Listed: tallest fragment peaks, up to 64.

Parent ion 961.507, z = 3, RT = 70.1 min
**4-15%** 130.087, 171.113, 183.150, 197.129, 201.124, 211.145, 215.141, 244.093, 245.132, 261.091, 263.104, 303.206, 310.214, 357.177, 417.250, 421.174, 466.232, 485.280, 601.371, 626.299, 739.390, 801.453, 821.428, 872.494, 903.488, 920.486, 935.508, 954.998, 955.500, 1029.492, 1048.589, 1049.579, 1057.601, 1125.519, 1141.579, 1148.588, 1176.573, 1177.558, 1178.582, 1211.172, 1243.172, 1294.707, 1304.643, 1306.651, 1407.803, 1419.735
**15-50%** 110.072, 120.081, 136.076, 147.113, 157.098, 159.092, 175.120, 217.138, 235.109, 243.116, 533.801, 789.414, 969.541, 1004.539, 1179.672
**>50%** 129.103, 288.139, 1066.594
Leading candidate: DFGTIDILVHSLANGPEVSKPLSETSR (low, 60%)
Assignments: 110.072 = H immonium, 120.081 = F immonium, 175.120 = y1, 235.109 = a2, 263.104 = b2, 421.174 = b4, 789.414 = y7, 954.998 = y18^2, 955.500 = precursor-H2O^3, 1004.539 = y9

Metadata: Proteins were proteolysed with trypsin. The fragments were produced by HCD.